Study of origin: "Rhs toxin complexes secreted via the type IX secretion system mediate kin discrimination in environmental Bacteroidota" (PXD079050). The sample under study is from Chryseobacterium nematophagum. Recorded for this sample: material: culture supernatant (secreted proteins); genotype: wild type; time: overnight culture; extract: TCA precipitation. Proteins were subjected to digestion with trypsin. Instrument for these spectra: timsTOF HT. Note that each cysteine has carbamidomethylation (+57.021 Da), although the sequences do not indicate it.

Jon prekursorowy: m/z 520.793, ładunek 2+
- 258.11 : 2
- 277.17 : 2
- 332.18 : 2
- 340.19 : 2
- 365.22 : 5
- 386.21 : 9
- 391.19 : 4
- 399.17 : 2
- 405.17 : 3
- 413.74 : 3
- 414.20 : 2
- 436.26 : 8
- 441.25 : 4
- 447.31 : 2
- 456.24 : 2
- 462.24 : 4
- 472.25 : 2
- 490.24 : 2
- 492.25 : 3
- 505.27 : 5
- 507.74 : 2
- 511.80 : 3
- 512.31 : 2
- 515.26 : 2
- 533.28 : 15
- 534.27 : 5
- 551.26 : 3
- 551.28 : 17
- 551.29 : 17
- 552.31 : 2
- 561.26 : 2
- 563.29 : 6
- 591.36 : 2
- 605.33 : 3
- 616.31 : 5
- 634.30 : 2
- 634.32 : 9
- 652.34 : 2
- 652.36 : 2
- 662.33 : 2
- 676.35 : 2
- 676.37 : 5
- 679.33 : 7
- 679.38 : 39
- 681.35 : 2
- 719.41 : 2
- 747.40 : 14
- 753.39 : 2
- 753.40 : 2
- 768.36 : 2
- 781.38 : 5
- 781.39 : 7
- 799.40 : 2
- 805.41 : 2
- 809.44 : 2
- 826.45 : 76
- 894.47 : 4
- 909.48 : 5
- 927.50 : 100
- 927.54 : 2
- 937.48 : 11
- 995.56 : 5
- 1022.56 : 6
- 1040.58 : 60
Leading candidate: ITFKDAAFK (confidence 99%)
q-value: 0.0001 | Measured neutral mass: 1039.571 Da | Stretches of unproven order: none
Ion assignments: internal DAA at 258.11; y3 at 365.22; internal KDAA at 386.21; y4 at 436.26; internal FKDA at 462.24; internal TFKD at 492.25; parent-H2O²⁺ at 511.80; y5-H2O at 533.28; y5-NH3 at 534.27; y5 at 551.29; b5 at 605.33; b6 at 676.37; y6 at 679.38; a7 at 719.41; b7 at 747.40; y7 at 826.45; b8 at 894.47; y8-H2O at 909.48; y8 at 927.50; parent at 1040.58